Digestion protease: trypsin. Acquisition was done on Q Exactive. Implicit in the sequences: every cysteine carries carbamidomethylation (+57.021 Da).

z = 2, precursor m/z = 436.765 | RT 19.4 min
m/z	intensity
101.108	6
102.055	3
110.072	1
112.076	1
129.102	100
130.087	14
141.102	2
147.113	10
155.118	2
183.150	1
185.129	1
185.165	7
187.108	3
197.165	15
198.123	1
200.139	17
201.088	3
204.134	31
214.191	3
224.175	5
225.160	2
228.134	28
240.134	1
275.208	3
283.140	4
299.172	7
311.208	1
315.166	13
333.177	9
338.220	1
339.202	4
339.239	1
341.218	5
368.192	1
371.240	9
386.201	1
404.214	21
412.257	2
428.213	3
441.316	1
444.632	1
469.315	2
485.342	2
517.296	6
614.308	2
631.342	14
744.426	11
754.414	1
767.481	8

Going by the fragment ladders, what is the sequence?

A neutral mass of 871.515 Da follows from the precursor at m/z 436.765 with charge 2+.

The y series goes from the C-terminus, and its starting value is water plus a proton (19.018):
y1 147.113: +128.095 = K
y2 204.134: +57.021 = G
y3 333.177: +129.043 = E
y4 404.214: +71.037 = A
y5 517.296: +113.082 = L/I
y6 631.342: +114.046 = N
y7 744.426: +113.084 = L/I
Spacing between the final y ion and MH+: 128.10 = K

Answer: the peptide is KINIAEGK, with calculated mass 871.513 Da. Telling L from I takes more than these masses.

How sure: confident
Peaks accounted for:
  101.108 a1
  102.055 imm(E)
  129.102 y1-H2O
  130.087 y1-NH3
  147.113 y1
  185.129 int. IA
  187.108 y2-NH3
  200.139 int. IN-CO
  201.088 int. AE
  204.134 y2
  214.191 a2
  224.175 b2-H2O
  225.160 b2-NH3
  228.134 int. IN
  299.172 int. NIA
  315.166 y3-H2O
  333.177 y3
  338.220 b3-H2O
  339.202 b3-NH3
  341.218 int. INI
  386.201 y4-H2O
  404.214 y4
  412.257 int. INIA
  428.213 int. NIAE
  441.316 a4
  469.315 b4
  517.296 y5
  631.342 y6
  744.426 y7